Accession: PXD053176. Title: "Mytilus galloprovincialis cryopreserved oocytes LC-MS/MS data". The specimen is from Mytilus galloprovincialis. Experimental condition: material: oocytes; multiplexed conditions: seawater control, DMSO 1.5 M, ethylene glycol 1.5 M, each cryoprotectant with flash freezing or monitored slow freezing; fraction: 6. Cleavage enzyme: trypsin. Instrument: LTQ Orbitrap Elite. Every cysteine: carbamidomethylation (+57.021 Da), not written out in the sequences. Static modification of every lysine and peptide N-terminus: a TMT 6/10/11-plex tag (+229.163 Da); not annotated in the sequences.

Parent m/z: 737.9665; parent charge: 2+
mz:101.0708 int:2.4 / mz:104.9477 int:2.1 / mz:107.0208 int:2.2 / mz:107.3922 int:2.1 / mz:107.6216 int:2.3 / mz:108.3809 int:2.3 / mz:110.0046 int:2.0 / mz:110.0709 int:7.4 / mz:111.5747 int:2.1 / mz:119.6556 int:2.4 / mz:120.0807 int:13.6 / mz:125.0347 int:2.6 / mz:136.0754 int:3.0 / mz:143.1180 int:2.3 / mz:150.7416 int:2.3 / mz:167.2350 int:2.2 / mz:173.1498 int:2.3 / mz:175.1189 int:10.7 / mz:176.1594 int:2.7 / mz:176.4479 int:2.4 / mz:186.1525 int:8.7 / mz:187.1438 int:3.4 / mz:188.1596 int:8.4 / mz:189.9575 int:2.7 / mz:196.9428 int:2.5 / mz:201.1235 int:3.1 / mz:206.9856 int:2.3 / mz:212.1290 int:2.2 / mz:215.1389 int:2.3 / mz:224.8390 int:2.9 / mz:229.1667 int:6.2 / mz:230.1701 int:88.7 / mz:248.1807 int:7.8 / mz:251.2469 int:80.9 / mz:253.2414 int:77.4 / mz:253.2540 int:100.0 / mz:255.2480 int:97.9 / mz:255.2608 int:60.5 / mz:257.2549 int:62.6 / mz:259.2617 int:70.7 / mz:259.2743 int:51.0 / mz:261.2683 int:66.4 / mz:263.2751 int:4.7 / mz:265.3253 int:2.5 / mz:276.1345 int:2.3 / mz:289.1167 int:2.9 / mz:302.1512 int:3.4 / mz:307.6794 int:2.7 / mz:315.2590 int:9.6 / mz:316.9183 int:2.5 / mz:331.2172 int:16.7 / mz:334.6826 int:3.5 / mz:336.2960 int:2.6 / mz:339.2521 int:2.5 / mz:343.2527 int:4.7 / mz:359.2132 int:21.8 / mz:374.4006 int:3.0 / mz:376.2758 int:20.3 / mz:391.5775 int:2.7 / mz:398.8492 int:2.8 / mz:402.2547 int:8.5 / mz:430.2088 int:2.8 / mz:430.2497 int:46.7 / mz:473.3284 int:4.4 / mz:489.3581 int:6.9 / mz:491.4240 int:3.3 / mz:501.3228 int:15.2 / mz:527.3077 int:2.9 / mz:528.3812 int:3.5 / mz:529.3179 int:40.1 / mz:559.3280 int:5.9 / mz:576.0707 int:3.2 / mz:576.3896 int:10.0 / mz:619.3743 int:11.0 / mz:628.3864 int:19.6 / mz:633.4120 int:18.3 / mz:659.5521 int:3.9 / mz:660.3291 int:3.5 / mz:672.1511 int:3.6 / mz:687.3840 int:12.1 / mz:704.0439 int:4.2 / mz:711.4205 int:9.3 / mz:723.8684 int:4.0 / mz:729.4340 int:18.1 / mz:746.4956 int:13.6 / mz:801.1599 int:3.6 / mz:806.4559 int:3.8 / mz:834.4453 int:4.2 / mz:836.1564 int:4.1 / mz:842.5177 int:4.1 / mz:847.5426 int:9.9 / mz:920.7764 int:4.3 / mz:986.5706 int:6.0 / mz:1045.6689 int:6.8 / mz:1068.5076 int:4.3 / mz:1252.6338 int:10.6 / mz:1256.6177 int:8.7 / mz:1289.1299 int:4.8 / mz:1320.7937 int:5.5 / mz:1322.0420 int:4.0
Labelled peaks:
tag ion 230.17
b2+ 430.25
b3+ 529.32
b1+ 359.21
y1+ 376.28
b4+ 628.39
y4+ 633.41
b5+ 729.43
a1+ 331.22
a3+ 501.32
y5+ 746.50
y3+ 576.39
y6+ 847.54
b5-H2O+ 711.42
a2+ 402.25
y2+ 489.36
b8+ 986.57
b6+ 842.52
Candidate peptides:
  EAVVTIGSLK - confident
Chemical formula: C61[13C]8H121N13[15N]2O19; Theoretical neutral mass: 1473.9172 Da; Matched intensity: 28%; Backbone bonds with an ion: 9 of 9; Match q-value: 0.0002; Neutral mass: 1473.918 Da; Residues whose order the peaks leave open: none